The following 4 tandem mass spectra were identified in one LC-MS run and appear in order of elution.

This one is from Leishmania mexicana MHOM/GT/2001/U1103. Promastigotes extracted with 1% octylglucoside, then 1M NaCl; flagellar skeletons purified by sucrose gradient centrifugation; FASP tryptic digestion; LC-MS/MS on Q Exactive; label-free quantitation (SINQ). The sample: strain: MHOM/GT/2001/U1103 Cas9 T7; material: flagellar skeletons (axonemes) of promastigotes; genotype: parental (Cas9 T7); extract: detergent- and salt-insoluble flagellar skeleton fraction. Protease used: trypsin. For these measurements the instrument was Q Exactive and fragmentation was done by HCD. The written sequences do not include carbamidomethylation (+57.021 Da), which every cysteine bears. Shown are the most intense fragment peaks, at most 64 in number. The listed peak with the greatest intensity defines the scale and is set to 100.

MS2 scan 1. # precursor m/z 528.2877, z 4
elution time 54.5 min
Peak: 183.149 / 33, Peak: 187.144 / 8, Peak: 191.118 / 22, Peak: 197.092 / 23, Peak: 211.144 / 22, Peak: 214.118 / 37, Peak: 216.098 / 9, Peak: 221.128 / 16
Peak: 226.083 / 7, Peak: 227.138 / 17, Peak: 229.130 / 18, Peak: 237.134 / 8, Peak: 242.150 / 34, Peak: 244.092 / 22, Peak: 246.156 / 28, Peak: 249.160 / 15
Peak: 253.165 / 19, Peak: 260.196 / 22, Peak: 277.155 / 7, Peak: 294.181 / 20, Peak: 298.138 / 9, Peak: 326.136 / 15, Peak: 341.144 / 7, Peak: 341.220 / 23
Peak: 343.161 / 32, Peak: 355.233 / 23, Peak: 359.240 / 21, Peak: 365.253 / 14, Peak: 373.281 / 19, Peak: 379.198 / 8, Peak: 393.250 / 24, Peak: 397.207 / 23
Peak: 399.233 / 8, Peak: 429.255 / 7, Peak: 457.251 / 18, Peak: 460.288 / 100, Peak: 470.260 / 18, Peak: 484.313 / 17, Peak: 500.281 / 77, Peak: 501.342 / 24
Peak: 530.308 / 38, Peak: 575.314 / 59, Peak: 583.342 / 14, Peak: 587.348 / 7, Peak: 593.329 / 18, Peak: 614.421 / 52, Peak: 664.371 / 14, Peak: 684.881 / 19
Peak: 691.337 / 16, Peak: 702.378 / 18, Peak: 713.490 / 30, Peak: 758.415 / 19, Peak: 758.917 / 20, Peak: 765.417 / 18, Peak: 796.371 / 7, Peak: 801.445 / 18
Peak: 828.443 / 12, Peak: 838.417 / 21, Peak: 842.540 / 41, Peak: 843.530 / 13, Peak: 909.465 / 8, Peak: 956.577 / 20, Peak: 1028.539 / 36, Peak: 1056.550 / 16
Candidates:
1) M(ox)PLVHFALRPENIDTLAR as its M+1 isotope (90%)
Annotated peaks:
Peak: 183.149 / 33 <n/a>, Peak: 187.144 / 8 <n/a>, Peak: 191.118 / 22 <n/a>, Peak: 197.092 / 23 <n/a>, Peak: 211.144 / 22 <n/a>, Peak: 214.118 / 37 <n/a>, Peak: 216.098 / 9 <n/a>, Peak: 221.128 / 16 <n/a>
Peak: 226.083 / 7 <n/a>, Peak: 227.138 / 17 <n/a>, Peak: 229.130 / 18 <y2-NH3>, Peak: 237.134 / 8 <n/a>, Peak: 242.150 / 34 <n/a>, Peak: 244.092 / 22 <n/a>, Peak: 246.156 / 28 <y2>, Peak: 249.160 / 15 <n/a>
Peak: 253.165 / 19 <n/a>, Peak: 260.196 / 22 <n/a>, Peak: 277.155 / 7 <n/a>, Peak: 294.181 / 20 <b3-CH4SO>, Peak: 298.138 / 9 <n/a>, Peak: 326.136 / 15 <n/a>, Peak: 341.144 / 7 <int PEN>, Peak: 341.220 / 23 <n/a>
Peak: 343.161 / 32 <int NID>, Peak: 355.233 / 23 <n/a>, Peak: 359.240 / 21 <y3>, Peak: 365.253 / 14 <n/a>, Peak: 373.281 / 19 <n/a>, Peak: 379.198 / 8 <n/a>, Peak: 393.250 / 24 <b4-CH4SO>, Peak: 397.207 / 23 <n/a>
Peak: 399.233 / 8 <n/a>, Peak: 429.255 / 7 <a4>, Peak: 457.251 / 18 <b4>, Peak: 460.288 / 100 <y4>, Peak: 470.260 / 18 <n/a>, Peak: 484.313 / 17 <n/a>, Peak: 500.281 / 77 <n/a>, Peak: 501.342 / 24 <n/a>
Peak: 530.308 / 38 <b5-CH4SO>, Peak: 575.314 / 59 <y5>, Peak: 583.342 / 14 <n/a>, Peak: 587.348 / 7 <n/a>, Peak: 593.329 / 18 <n/a>, Peak: 614.421 / 52 <n/a>, Peak: 664.371 / 14 <n/a>, Peak: 684.881 / 19 <y12++>
Peak: 691.337 / 16 <n/a>, Peak: 702.378 / 18 <n/a>, Peak: 713.490 / 30 <n/a>, Peak: 758.415 / 19 <y13++>, Peak: 758.917 / 20 <b13-H2O++>, Peak: 765.417 / 18 <n/a>, Peak: 796.371 / 7 <n/a>, Peak: 801.445 / 18 <n/a>
Peak: 828.443 / 12 <n/a>, Peak: 838.417 / 21 <n/a>, Peak: 842.540 / 41 <n/a>, Peak: 843.530 / 13 <n/a>, Peak: 909.465 / 8 <n/a>, Peak: 956.577 / 20 <n/a>, Peak: 1028.539 / 36 <y9>, Peak: 1056.550 / 16 <n/a>

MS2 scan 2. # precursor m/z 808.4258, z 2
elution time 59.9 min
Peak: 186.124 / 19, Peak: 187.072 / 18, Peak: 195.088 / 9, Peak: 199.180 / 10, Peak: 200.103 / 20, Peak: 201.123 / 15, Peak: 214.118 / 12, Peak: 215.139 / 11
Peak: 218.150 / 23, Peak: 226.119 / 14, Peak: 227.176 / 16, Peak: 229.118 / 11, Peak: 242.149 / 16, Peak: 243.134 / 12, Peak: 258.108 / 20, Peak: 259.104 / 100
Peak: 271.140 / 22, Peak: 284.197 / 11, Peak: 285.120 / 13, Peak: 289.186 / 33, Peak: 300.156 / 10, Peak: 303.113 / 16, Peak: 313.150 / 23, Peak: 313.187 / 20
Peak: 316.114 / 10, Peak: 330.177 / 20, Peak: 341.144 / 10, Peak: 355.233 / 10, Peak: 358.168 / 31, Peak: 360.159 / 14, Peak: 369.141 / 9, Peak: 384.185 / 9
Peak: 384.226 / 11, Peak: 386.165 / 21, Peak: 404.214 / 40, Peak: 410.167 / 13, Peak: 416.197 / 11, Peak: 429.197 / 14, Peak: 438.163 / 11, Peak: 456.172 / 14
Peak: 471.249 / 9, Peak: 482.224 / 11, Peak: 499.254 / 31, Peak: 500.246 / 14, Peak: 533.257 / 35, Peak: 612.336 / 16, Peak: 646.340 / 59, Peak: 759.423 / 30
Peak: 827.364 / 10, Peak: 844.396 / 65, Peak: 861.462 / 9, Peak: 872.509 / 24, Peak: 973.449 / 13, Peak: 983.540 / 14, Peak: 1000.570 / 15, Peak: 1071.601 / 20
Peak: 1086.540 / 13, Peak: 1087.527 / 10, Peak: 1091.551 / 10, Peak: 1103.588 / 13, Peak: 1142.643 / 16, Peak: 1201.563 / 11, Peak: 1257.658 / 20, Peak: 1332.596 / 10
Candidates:
1) SGNVDAAQLILEDAAK as its M+1 isotope (99%)
Annotated peaks:
Peak: 186.124 / 19 <int NV-CO>, Peak: 187.072 / 18 <int DA>, Peak: 195.088 / 9 <n/a>, Peak: 199.180 / 10 <int LI-CO>, Peak: 200.103 / 20 <int AQ>, Peak: 201.123 / 15 <y2-NH3>, Peak: 214.118 / 12 <int NV>, Peak: 215.139 / 11 <int LE-CO>
Peak: 218.150 / 23 <y2>, Peak: 226.119 / 14 <n/a>, Peak: 227.176 / 16 <int LI>, Peak: 229.118 / 11 <n/a>, Peak: 242.149 / 16 <int QL>, Peak: 243.134 / 12 <int LE>, Peak: 258.108 / 20 <int DAA>, Peak: 259.104 / 100 <b3>
Peak: 271.140 / 22 <int GNV>, Peak: 284.197 / 11 <n/a>, Peak: 285.120 / 13 <n/a>, Peak: 289.186 / 33 <y3>, Peak: 300.156 / 10 <n/a>, Peak: 303.113 / 16 <n/a>, Peak: 313.150 / 23 <n/a>, Peak: 313.187 / 20 <int AQL>
Peak: 316.114 / 10 <int EDA>, Peak: 330.177 / 20 <a4>, Peak: 341.144 / 10 <b4-NH3>, Peak: 355.233 / 10 <int QLI>, Peak: 358.168 / 31 <b4>, Peak: 360.159 / 14 <n/a>, Peak: 369.141 / 9 <n/a>, Peak: 384.185 / 9 <n/a>
Peak: 384.226 / 11 <int AAQL>, Peak: 386.165 / 21 <int GNVD>, Peak: 404.214 / 40 <y4>, Peak: 410.167 / 13 <n/a>, Peak: 416.197 / 11 <n/a>, Peak: 429.197 / 14 <int LEDA>, Peak: 438.163 / 11 <n/a>, Peak: 456.172 / 14 <b5-NH3>
Peak: 471.249 / 9 <n/a>, Peak: 482.224 / 11 <n/a>, Peak: 499.254 / 31 <n/a>, Peak: 500.246 / 14 <n/a>, Peak: 533.257 / 35 <y5>, Peak: 612.336 / 16 <n/a>, Peak: 646.340 / 59 <y6>, Peak: 759.423 / 30 <y7>
Peak: 827.364 / 10 <n/a>, Peak: 844.396 / 65 <n/a>, Peak: 861.462 / 9 <n/a>, Peak: 872.509 / 24 <y8>, Peak: 973.449 / 13 <n/a>, Peak: 983.540 / 14 <y9-NH3>, Peak: 1000.570 / 15 <y9>, Peak: 1071.601 / 20 <y10>
Peak: 1086.540 / 13 <n/a>, Peak: 1087.527 / 10 <n/a>, Peak: 1091.551 / 10 <n/a>, Peak: 1103.588 / 13 <n/a>, Peak: 1142.643 / 16 <y11>, Peak: 1201.563 / 11 <n/a>, Peak: 1257.658 / 20 <y12>, Peak: 1332.596 / 10 <n/a>

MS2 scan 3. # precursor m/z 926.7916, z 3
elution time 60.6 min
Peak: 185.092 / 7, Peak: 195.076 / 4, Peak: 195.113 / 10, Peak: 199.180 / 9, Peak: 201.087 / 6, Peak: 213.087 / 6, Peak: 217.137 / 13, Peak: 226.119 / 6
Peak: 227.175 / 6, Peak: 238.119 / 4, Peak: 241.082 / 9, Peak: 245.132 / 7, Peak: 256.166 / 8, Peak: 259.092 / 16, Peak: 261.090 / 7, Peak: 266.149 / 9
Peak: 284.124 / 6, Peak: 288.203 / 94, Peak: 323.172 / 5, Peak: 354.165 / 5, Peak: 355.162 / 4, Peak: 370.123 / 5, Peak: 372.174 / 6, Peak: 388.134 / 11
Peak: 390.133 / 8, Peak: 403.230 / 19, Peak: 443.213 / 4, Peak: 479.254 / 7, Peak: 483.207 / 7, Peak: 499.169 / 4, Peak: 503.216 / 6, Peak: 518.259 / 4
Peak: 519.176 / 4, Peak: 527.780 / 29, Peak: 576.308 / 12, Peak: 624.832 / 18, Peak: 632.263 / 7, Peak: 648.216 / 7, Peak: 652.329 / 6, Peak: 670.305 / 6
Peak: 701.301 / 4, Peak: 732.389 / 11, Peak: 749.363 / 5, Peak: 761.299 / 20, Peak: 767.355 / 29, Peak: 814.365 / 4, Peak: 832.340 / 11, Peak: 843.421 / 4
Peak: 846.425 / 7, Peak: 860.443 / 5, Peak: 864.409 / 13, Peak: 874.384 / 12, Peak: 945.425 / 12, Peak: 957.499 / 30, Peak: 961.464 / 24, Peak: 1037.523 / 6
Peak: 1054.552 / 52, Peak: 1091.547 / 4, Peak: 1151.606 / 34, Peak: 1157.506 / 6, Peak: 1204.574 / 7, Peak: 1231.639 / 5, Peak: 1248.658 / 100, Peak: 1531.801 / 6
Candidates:
1) IMEEEELAETAPSVPPPPQTIDDLR as its M+1 isotope (99%)
Annotated peaks:
Peak: 185.092 / 7 <int PS>, Peak: 195.076 / 4 <n/a>, Peak: 195.113 / 10 <int PP>, Peak: 199.180 / 9 <n/a>, Peak: 201.087 / 6 <int AE>, Peak: 213.087 / 6 <n/a>, Peak: 217.137 / 13 <a2>, Peak: 226.119 / 6 <int PQ>
Peak: 227.175 / 6 <n/a>, Peak: 238.119 / 4 <n/a>, Peak: 241.082 / 9 <int EE-H2O>, Peak: 245.132 / 7 <b2>, Peak: 256.166 / 8 <n/a>, Peak: 259.092 / 16 <int EE>, Peak: 261.090 / 7 <int ME>, Peak: 266.149 / 9 <n/a>
Peak: 284.124 / 6 <n/a>, Peak: 288.203 / 94 <y2>, Peak: 323.172 / 5 <int PPQ>, Peak: 354.165 / 5 <int EEL-H2O>, Peak: 355.162 / 4 <n/a>, Peak: 370.123 / 5 <int EEE-H2O>, Peak: 372.174 / 6 <int EEL>, Peak: 388.134 / 11 <int EEE>
Peak: 390.133 / 8 <int MEE>, Peak: 403.230 / 19 <y3>, Peak: 443.213 / 4 <int EELA>, Peak: 479.254 / 7 <y8++>, Peak: 483.207 / 7 <n/a>, Peak: 499.169 / 4 <n/a>, Peak: 503.216 / 6 <b4>, Peak: 518.259 / 4 <y4>
Peak: 519.176 / 4 <int MEEE>, Peak: 527.780 / 29 <y9++>, Peak: 576.308 / 12 <y10++>, Peak: 624.832 / 18 <y11++>, Peak: 632.263 / 7 <b5>, Peak: 648.216 / 7 <n/a>, Peak: 652.329 / 6 <int PPQTID>, Peak: 670.305 / 6 <int PQTIDD>
Peak: 701.301 / 4 <n/a>, Peak: 732.389 / 11 <y6>, Peak: 749.363 / 5 <n/a>, Peak: 761.299 / 20 <b6>, Peak: 767.355 / 29 <n/a>, Peak: 814.365 / 4 <n/a>, Peak: 832.340 / 11 <n/a>, Peak: 843.421 / 4 <y7-NH3>
Peak: 846.425 / 7 <n/a>, Peak: 860.443 / 5 <y7>, Peak: 864.409 / 13 <n/a>, Peak: 874.384 / 12 <b7>, Peak: 945.425 / 12 <b8>, Peak: 957.499 / 30 <y8>, Peak: 961.464 / 24 <n/a>, Peak: 1037.523 / 6 <y9-NH3>
Peak: 1054.552 / 52 <y9>, Peak: 1091.547 / 4 <n/a>, Peak: 1151.606 / 34 <y10>, Peak: 1157.506 / 6 <b10-H2O>, Peak: 1204.574 / 7 <n/a>, Peak: 1231.639 / 5 <y11-NH3>, Peak: 1248.658 / 100 <y11>, Peak: 1531.801 / 6 <y14>

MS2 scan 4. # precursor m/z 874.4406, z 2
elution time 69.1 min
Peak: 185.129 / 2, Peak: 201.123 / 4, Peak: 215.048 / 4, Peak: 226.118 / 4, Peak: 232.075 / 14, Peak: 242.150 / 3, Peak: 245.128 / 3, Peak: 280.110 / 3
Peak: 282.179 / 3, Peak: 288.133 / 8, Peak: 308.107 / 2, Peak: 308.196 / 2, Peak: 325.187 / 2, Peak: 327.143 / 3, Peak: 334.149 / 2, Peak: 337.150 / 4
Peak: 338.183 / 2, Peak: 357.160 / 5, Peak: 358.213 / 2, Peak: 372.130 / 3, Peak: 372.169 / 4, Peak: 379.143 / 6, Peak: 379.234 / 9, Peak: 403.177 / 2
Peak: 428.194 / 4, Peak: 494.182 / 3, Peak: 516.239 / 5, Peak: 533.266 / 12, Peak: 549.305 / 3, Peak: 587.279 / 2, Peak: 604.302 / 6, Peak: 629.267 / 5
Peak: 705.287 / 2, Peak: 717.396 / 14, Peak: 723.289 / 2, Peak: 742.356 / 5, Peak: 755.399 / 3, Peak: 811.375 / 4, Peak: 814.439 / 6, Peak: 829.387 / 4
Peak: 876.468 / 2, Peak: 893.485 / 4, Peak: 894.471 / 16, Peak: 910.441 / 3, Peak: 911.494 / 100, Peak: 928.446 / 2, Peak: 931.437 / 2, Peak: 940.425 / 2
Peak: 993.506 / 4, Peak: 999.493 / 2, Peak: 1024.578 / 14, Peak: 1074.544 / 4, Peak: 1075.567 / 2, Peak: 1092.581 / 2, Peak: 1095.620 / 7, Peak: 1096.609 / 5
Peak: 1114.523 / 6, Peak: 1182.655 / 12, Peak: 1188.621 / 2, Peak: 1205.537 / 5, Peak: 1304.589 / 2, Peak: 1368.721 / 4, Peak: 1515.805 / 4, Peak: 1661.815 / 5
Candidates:
1) ACFWSALPPLAPSSSR as its M+1 isotope (99%)
Annotated peaks:
Peak: 185.129 / 2 <int AL>, Peak: 201.123 / 4 <n/a>, Peak: 215.048 / 4 <n/a>, Peak: 226.118 / 4 <n/a>, Peak: 232.075 / 14 <b2>, Peak: 242.150 / 3 <n/a>, Peak: 245.128 / 3 <y2-NH3>, Peak: 280.110 / 3 <int CF-CO>
Peak: 282.179 / 3 <int ALP>, Peak: 288.133 / 8 <n/a>, Peak: 308.107 / 2 <int CF>, Peak: 308.196 / 2 <int LPP>, Peak: 325.187 / 2 <n/a>, Peak: 327.143 / 3 <n/a>, Peak: 334.149 / 2 <n/a>, Peak: 337.150 / 4 <n/a>
Peak: 338.183 / 2 <n/a>, Peak: 357.160 / 5 <n/a>, Peak: 358.213 / 2 <n/a>, Peak: 372.130 / 3 <n/a>, Peak: 372.169 / 4 <n/a>, Peak: 379.143 / 6 <b3>, Peak: 379.234 / 9 <int ALPP>, Peak: 403.177 / 2 <n/a>
Peak: 428.194 / 4 <n/a>, Peak: 494.182 / 3 <int CFW>, Peak: 516.239 / 5 <y5-NH3>, Peak: 533.266 / 12 <y5>, Peak: 549.305 / 3 <n/a>, Peak: 587.279 / 2 <y6-NH3>, Peak: 604.302 / 6 <y6>, Peak: 629.267 / 5 <n/a>
Peak: 705.287 / 2 <b6-H2O>, Peak: 717.396 / 14 <y7>, Peak: 723.289 / 2 <b6>, Peak: 742.356 / 5 <n/a>, Peak: 755.399 / 3 <n/a>, Peak: 811.375 / 4 <n/a>, Peak: 814.439 / 6 <y8>, Peak: 829.387 / 4 <n/a>
Peak: 876.468 / 2 <n/a>, Peak: 893.485 / 4 <y9-H2O>, Peak: 894.471 / 16 <y9-NH3>, Peak: 910.441 / 3 <n/a>, Peak: 911.494 / 100 <y9>, Peak: 928.446 / 2 <n/a>, Peak: 931.437 / 2 <n/a>, Peak: 940.425 / 2 <n/a>
Peak: 993.506 / 4 <n/a>, Peak: 999.493 / 2 <n/a>, Peak: 1024.578 / 14 <y10>, Peak: 1074.544 / 4 <n/a>, Peak: 1075.567 / 2 <n/a>, Peak: 1092.581 / 2 <n/a>, Peak: 1095.620 / 7 <y11>, Peak: 1096.609 / 5 <n/a>
Peak: 1114.523 / 6 <n/a>, Peak: 1182.655 / 12 <y12>, Peak: 1188.621 / 2 <n/a>, Peak: 1205.537 / 5 <n/a>, Peak: 1304.589 / 2 <n/a>, Peak: 1368.721 / 4 <y13>, Peak: 1515.805 / 4 <y14>, Peak: 1661.815 / 5 <n/a>